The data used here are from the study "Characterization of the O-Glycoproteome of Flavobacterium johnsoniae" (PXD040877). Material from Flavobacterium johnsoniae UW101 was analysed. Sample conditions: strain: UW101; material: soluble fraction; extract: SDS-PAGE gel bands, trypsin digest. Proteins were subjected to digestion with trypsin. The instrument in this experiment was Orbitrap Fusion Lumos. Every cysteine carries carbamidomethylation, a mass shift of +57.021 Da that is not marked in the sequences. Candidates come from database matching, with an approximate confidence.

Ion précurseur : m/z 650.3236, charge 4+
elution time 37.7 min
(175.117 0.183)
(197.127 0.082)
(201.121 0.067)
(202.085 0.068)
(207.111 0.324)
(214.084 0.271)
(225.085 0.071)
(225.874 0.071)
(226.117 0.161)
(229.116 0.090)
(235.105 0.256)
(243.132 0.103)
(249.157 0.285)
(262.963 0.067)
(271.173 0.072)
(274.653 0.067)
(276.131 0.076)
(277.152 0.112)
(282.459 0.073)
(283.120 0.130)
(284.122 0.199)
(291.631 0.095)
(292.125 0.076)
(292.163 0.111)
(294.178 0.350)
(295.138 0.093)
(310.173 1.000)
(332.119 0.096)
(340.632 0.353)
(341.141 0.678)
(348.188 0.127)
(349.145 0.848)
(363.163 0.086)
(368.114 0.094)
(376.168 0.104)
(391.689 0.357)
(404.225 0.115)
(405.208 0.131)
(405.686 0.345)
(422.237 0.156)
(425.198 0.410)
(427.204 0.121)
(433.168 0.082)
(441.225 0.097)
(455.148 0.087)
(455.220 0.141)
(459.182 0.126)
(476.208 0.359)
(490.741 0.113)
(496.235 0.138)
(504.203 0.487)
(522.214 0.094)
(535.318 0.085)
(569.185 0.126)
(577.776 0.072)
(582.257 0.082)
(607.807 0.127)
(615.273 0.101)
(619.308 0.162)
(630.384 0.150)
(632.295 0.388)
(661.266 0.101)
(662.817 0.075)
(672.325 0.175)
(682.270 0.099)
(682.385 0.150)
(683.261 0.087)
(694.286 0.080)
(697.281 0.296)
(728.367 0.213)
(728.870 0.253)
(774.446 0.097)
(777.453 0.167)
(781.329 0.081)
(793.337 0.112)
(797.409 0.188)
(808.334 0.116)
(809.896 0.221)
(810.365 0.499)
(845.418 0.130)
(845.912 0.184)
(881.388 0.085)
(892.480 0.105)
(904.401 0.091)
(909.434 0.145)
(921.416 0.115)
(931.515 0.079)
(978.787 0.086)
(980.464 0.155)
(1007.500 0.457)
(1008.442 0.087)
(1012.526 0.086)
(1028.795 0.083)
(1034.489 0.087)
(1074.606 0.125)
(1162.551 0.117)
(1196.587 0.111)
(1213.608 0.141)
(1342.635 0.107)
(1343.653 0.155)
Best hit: KNSHDDLVAYLESNSKDFIQFK (99%)
PTMs: none; Theoretical neutral mass: 2597.2762 Da; Explained intensity: 37%; Protein match: DNA primase (dnaG, A5FIZ9); Protein positions: 364-385; Neutral mass: 2597.265 Da
Ions assigned: 226.117 = b2-17 | 277.152 = y2-17 | 283.120 = b5-17^2+ | 291.631 = b5^2+ | 294.178 = y2 | 340.632 = b6-17^2+ | 348.188 = internal AYL | 349.145 = b6^2+ | 368.114 = internal HDD | 404.225 = y3-18 | 405.208 = y10^3+ | 405.686 = b7^2+ | 422.237 = y3 | 455.148 = internal SHDD | 455.220 = b8^2+ | 490.741 = b9^2+ | 535.318 = y4 | 582.257 = b5 | 662.817 = y11-18^2+ | 682.385 = y5 | 697.281 = b6 | 728.367 = y12^2+ | 728.870 = y12^2+ M+1 | 793.337 = b7-17 | 797.409 = y6 | 809.896 = y13^2+ | 810.365 = b7 | 845.418 = y14^2+ | 845.912 = y14^2+ M+1 | 909.434 = b8 | 980.464 = b9 | 1012.526 = y8 | 1196.587 = y10-17 | 1213.608 = y10